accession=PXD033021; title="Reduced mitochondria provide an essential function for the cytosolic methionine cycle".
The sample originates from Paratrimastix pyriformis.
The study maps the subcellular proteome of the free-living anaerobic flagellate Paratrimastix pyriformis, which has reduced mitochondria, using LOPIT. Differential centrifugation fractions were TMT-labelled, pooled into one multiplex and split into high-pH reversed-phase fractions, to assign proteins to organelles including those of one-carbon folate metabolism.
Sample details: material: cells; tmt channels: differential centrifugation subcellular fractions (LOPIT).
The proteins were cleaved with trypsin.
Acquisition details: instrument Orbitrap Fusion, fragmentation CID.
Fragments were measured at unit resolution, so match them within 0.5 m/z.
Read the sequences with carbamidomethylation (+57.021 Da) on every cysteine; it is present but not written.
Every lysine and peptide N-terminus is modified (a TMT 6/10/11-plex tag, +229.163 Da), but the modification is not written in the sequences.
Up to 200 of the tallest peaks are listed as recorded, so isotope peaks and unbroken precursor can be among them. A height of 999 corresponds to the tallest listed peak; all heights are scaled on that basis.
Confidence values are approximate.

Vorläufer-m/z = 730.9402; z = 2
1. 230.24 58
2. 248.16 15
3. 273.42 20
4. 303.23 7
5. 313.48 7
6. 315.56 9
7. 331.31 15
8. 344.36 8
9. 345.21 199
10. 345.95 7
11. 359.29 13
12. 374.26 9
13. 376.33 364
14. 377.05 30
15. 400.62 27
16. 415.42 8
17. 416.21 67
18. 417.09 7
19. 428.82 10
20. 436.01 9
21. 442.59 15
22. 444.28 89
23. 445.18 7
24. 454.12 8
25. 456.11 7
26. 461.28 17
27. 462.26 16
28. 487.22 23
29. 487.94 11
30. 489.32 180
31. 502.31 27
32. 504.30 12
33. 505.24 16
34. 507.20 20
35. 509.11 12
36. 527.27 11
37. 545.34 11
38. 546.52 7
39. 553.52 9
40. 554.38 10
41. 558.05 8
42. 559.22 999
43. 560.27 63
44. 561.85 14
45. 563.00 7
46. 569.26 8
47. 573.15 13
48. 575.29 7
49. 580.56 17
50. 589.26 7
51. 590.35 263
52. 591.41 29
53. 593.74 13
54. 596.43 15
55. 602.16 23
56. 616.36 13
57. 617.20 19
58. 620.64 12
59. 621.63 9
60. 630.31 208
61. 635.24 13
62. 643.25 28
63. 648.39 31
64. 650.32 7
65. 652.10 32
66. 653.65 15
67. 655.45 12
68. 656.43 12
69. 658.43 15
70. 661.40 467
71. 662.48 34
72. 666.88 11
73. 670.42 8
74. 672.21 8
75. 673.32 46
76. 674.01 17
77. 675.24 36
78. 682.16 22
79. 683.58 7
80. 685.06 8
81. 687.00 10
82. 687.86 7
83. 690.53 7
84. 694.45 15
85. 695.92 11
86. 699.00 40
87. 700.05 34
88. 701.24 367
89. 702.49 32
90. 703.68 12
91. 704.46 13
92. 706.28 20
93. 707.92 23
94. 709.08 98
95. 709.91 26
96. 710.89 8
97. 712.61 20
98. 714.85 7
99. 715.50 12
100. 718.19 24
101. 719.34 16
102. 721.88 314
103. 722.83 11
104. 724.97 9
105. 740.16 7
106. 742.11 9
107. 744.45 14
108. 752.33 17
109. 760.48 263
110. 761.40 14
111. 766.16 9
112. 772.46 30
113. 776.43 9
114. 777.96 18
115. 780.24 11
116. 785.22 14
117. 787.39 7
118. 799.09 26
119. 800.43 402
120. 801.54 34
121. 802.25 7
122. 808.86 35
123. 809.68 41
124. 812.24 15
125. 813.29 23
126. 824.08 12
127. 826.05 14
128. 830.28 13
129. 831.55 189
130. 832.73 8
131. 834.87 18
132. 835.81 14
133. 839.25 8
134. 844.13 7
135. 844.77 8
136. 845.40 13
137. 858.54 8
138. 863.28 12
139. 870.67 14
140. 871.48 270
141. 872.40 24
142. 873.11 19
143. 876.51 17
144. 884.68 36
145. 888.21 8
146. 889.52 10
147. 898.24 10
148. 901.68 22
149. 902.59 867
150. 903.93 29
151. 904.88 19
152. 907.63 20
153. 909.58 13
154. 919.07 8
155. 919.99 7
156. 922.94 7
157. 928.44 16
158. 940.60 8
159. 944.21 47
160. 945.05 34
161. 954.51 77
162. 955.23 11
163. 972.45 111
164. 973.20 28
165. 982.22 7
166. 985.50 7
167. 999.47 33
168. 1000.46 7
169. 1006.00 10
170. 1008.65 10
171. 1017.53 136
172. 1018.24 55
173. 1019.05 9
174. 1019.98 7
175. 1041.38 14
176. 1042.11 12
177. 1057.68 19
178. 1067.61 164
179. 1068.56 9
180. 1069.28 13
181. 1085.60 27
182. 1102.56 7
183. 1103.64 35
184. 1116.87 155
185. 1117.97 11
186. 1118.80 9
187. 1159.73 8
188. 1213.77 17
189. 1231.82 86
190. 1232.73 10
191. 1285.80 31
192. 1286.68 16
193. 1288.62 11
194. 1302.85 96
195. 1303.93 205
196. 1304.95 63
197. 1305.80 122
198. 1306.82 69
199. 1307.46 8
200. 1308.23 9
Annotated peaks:
y1 +K: 376.33
y2 +I: 489.32
y3 +T: 590.35
y4 +A: 661.40
y5 +V: 760.48
y6 +A: 831.55
y7 +A: 902.59
y8 +N(+0.98): 1017.53
b1 +D: 345.21
b2 +V: 444.28
b3 +N(+0.98): 559.22
b4 +A: 630.31
b5 +A: 701.24
b6 +V: 800.43
b7 +A: 871.48
b8 +T: 972.45
b9 +I: 1085.60
b8-H2O: 954.51
b9-H2O: 1067.61
a2: 416.21
a5: 673.32
a6: 772.46
precursor-H2O^2+: 721.88
b2 iso1: 445.18
b3 iso1: 560.27
y3 iso1: 591.41
y4 iso1: 662.48
y5 iso1: 761.40
b6 iso1: 801.54
y6 iso1: 832.73
b7 iso1: 872.40
Candidate: DVN(+0.98)AAVATIK, 99%
Modifications: deamidation on N3
Chemical formula: C59[13C]8H115N13[15N]2O20
Calculated mass: 1459.8652 Da
Cleavages seen: 9 of 9
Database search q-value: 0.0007
Protein: Tubulin alpha chain (PAPYR_3322, A0ABQ8UMB2)
Organism: Paratrimastix pyriformis